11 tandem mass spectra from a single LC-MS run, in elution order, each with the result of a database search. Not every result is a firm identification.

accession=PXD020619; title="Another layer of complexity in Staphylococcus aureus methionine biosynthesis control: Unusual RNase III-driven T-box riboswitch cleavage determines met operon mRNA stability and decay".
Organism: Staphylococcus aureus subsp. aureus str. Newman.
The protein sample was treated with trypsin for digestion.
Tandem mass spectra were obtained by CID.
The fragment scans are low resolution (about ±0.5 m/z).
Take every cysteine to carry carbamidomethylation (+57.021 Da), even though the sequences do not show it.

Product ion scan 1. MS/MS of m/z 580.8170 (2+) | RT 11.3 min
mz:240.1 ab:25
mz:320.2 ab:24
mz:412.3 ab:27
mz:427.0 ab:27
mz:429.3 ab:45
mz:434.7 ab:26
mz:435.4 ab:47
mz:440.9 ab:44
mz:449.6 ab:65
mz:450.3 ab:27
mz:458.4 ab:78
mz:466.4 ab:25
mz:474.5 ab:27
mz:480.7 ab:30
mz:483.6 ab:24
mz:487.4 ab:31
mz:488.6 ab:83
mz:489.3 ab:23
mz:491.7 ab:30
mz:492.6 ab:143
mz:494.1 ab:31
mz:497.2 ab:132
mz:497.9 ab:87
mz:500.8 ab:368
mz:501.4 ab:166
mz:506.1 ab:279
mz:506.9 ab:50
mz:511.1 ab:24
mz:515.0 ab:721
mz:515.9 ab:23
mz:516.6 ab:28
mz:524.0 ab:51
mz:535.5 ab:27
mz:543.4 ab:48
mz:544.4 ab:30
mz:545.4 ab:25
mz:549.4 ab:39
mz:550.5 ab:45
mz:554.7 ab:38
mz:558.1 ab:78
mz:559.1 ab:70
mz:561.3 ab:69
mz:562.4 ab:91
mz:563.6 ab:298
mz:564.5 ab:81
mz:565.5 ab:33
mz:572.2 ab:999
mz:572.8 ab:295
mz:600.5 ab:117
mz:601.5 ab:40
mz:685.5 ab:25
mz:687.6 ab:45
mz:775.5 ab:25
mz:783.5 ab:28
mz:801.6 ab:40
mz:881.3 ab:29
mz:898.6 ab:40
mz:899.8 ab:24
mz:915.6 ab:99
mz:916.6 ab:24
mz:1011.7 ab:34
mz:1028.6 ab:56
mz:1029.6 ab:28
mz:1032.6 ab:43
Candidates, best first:
* KKETLSNNIN (confidence 0.98)
Ion assignments: 240.1 = b2-NH3, 487.4 = b4, 515.0 = b9++, 561.3 = y5, 572.2 = parent-H2O++, 600.5 = b5, 601.5 = b5 iso1, 687.6 = b6, 775.5 = y7, 783.5 = b7-H2O, 801.6 = b7, 898.6 = b8-NH3, 915.6 = b8, 916.6 = b8 iso1, 1028.6 = b9, 1029.6 = b9 iso1, 1032.6 = y9

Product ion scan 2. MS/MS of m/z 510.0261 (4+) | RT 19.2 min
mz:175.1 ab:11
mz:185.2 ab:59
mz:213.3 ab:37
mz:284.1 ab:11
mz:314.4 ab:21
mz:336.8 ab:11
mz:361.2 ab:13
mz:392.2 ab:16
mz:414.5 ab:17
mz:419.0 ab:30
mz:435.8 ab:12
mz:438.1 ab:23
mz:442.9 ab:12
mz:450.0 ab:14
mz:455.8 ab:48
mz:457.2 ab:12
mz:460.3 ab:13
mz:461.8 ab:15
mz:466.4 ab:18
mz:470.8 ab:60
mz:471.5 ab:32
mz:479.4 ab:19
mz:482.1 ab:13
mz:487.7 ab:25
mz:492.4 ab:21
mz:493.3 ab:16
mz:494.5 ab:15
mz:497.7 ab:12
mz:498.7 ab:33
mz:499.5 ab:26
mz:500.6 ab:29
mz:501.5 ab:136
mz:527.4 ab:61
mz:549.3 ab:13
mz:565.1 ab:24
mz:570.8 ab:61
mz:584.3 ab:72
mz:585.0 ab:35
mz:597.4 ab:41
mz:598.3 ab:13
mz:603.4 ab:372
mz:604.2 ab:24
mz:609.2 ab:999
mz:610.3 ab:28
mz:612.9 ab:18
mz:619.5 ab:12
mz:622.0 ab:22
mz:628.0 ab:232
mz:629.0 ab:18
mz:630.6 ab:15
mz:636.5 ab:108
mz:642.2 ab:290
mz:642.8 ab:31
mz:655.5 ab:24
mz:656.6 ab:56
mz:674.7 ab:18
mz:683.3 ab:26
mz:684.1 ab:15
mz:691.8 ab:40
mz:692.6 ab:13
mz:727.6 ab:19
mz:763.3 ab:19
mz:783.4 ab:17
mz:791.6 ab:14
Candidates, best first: unassigned

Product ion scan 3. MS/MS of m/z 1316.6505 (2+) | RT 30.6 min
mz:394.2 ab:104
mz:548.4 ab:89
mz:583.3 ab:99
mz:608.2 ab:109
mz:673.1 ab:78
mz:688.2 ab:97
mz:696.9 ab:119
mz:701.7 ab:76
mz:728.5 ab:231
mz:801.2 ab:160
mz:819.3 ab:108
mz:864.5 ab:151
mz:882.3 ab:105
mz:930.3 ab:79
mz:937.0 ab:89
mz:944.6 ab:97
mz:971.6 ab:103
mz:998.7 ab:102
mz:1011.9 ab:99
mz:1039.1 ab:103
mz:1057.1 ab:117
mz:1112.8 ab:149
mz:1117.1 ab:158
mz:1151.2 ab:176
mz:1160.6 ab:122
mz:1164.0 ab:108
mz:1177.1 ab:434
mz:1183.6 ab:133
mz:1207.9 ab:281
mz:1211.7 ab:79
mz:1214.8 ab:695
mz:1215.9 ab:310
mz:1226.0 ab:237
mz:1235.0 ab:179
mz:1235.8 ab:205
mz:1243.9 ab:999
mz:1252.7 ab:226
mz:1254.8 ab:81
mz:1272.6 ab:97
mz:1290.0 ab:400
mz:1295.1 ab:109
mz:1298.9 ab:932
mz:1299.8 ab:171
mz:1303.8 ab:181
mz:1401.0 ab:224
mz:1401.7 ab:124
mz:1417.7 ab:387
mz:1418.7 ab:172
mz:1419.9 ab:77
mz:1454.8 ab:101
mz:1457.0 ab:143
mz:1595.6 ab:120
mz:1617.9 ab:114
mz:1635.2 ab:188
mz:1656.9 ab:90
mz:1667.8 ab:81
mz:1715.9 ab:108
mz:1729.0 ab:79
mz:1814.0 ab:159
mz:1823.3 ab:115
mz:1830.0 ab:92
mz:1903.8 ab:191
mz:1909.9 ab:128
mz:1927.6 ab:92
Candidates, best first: unknown

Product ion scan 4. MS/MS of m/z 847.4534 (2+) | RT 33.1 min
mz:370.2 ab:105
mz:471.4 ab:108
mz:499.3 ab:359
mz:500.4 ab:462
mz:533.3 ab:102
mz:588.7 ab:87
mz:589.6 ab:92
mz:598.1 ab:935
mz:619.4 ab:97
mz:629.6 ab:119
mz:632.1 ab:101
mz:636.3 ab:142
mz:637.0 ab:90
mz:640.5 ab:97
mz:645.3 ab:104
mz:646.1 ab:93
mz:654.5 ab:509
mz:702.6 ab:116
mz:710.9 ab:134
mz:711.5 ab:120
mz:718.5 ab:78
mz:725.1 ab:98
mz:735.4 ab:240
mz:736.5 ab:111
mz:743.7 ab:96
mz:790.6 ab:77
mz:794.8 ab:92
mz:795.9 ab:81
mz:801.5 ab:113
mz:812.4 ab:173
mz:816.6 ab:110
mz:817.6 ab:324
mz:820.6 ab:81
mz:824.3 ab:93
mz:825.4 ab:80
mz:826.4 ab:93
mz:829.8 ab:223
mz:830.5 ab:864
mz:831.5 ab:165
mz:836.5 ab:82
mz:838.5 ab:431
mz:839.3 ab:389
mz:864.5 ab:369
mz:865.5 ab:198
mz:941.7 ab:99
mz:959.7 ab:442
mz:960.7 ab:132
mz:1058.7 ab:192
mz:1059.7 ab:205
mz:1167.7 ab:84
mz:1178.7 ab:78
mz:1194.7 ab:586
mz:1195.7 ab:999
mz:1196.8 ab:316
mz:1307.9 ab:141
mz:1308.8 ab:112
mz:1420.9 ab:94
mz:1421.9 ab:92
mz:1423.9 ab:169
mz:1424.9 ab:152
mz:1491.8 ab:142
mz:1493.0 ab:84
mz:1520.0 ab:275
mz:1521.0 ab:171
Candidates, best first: none found

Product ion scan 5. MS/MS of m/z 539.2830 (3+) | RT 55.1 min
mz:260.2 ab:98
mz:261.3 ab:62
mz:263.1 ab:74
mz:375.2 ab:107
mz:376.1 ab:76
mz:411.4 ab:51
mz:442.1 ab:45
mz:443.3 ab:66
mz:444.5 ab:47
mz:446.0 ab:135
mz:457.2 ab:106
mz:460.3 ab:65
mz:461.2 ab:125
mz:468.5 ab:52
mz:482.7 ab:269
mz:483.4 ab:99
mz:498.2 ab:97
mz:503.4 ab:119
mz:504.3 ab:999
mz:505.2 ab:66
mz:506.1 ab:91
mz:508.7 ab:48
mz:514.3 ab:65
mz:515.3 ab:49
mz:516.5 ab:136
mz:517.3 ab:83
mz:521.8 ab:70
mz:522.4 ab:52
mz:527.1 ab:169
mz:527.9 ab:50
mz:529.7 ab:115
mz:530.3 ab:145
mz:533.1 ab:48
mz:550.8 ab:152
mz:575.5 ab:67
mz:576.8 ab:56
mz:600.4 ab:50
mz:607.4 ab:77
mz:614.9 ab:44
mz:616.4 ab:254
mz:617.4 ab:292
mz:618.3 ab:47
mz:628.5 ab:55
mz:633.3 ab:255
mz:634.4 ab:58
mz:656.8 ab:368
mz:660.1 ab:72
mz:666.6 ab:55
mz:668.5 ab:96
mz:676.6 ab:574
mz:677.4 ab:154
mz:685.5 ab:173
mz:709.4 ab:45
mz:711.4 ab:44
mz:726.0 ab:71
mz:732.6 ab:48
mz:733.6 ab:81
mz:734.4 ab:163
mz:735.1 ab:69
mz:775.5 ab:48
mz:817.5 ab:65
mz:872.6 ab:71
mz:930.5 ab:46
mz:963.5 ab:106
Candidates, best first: unassigned

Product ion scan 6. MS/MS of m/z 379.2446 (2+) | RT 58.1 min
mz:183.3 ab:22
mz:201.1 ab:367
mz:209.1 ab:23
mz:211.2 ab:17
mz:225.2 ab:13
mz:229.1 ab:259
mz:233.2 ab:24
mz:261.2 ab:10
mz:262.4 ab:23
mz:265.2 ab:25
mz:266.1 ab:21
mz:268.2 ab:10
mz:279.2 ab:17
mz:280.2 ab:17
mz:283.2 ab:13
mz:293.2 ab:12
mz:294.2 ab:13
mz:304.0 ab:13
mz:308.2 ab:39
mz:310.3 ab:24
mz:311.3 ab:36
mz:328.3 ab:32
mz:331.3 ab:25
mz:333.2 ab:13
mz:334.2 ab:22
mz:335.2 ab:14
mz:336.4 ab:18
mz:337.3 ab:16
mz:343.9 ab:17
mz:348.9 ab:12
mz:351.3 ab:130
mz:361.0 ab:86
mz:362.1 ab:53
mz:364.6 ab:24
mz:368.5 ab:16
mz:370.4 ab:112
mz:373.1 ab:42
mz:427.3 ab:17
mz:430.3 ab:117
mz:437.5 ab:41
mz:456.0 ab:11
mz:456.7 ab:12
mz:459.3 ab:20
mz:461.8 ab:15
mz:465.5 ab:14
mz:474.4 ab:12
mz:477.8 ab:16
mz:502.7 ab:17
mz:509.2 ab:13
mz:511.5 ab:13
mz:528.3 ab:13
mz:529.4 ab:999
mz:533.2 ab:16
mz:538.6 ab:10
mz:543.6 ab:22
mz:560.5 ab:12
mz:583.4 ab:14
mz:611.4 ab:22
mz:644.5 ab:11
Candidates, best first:
* DIVVLAK (confidence 0.45)
Ion assignments: 201.1 = a2, 229.1 = b2, 265.2 = y5++, 310.3 = b3-H2O, 328.3 = b3, 331.3 = y3, 370.4 = parent-H2O++, 430.3 = y4, 529.4 = y5, 611.4 = b6

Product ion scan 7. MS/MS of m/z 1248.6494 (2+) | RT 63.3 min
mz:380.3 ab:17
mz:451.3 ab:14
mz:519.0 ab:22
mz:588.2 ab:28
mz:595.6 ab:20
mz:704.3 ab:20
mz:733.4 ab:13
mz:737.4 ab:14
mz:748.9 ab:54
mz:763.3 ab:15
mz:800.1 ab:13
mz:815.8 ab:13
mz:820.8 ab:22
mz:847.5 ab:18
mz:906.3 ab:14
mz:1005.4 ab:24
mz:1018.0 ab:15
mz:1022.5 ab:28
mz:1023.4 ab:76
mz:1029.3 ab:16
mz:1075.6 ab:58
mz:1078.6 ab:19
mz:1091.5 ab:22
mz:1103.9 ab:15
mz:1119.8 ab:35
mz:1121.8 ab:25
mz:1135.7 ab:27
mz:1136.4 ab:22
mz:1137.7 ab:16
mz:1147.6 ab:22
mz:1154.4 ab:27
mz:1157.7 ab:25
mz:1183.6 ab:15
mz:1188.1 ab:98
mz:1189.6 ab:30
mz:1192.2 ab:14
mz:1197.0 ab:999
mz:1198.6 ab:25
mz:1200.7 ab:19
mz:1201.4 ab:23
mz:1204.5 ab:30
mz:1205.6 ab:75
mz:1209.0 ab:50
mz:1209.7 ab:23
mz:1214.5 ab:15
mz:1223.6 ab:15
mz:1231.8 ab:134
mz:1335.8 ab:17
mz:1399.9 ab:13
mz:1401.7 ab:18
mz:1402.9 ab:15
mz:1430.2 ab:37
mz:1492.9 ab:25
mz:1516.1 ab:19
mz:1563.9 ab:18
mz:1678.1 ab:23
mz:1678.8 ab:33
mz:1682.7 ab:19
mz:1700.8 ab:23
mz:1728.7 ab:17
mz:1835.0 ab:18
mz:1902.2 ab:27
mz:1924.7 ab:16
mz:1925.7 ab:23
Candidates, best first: not identified

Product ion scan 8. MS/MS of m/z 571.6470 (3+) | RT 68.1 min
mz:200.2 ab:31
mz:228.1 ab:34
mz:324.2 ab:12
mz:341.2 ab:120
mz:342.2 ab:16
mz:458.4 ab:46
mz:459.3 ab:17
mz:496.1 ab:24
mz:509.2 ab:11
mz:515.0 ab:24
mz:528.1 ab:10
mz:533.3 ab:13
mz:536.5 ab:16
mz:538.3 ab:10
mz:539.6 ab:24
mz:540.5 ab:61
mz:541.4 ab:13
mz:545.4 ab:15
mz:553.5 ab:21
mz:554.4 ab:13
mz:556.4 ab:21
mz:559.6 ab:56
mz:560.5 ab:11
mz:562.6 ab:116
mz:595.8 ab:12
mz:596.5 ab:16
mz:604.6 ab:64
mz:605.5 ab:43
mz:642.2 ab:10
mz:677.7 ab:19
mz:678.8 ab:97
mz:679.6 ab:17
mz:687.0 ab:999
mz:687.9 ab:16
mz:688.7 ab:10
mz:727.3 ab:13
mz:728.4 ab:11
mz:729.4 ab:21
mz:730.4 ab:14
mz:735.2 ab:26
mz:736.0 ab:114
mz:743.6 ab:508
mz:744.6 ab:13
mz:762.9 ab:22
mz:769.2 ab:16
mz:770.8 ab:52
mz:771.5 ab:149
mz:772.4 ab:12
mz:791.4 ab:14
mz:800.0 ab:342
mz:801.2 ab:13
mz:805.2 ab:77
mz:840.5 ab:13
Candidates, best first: none found

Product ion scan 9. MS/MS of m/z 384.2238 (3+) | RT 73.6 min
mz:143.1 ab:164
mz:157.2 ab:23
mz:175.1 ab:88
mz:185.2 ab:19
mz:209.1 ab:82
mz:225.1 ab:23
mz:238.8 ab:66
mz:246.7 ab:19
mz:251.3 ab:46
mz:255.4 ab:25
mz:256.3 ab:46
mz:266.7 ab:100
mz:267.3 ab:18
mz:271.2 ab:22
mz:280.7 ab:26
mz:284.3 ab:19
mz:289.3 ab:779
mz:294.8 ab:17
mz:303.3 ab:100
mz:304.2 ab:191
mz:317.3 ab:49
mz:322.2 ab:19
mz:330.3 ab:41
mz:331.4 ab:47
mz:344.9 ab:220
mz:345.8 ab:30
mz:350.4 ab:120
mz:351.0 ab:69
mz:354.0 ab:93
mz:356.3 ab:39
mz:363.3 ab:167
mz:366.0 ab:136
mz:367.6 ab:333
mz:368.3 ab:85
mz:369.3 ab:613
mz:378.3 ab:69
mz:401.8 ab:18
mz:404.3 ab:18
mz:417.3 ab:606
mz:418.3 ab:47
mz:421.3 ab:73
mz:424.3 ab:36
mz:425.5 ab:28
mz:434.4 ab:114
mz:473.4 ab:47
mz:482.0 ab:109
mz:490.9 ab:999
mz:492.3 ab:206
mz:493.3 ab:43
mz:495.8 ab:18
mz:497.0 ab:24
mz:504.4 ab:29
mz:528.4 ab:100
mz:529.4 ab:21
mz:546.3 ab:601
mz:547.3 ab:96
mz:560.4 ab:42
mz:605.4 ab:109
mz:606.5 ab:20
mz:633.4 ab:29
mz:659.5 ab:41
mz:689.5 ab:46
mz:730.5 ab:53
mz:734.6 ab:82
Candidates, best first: unassigned

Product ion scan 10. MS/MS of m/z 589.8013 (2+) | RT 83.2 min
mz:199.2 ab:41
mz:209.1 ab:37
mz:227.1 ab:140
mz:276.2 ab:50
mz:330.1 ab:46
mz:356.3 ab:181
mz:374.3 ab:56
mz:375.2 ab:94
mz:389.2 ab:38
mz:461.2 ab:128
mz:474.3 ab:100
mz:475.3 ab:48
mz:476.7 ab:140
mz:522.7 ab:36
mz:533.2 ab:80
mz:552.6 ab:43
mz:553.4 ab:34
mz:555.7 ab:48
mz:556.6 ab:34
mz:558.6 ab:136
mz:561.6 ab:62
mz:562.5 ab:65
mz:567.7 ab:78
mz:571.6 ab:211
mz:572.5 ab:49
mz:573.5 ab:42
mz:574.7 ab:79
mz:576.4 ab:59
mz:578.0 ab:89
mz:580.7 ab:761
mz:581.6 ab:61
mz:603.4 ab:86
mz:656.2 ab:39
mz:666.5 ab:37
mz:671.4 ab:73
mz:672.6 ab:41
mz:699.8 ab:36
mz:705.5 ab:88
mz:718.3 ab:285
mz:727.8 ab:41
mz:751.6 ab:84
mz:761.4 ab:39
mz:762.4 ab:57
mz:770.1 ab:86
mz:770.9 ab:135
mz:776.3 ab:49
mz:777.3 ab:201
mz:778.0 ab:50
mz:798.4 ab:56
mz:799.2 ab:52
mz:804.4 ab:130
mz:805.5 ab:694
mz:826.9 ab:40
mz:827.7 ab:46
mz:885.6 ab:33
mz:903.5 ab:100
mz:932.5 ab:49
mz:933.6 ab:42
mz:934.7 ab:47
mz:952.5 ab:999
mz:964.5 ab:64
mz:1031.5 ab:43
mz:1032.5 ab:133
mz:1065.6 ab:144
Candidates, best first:
* MNKTSNRAEK (confidence 0.65)
Ion assignments: 276.2 = y2, 356.3 = b3-H2O, 374.3 = b3, 562.5 = b5, 580.7 = parent-H2O++, 804.4 = a7, 805.5 = y7, 885.6 = b8-H2O, 903.5 = b8, 1032.5 = b9

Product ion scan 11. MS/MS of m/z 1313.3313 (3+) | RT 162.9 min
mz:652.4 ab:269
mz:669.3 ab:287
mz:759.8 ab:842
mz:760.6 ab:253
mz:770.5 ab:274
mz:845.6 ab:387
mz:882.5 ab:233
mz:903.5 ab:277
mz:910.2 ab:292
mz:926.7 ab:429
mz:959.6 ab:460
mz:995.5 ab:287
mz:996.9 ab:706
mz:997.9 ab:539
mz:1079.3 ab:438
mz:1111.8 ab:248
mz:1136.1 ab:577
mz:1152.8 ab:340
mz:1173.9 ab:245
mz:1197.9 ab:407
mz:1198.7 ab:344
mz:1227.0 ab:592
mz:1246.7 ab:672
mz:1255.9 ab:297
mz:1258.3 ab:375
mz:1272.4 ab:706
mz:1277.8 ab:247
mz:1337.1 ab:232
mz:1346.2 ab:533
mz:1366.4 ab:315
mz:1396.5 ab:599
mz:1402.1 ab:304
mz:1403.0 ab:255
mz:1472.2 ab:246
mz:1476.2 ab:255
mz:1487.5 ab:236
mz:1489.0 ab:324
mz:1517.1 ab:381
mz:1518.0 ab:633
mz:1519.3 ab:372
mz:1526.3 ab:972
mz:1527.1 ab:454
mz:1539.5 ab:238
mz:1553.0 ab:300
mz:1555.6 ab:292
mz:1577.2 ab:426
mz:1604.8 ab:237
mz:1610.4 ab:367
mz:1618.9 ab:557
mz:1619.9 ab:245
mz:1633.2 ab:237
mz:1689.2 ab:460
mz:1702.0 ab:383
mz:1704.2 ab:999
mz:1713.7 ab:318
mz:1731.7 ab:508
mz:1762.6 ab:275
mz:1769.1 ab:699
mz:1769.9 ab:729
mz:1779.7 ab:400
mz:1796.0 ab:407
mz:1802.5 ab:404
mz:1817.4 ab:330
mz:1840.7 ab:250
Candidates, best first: unknown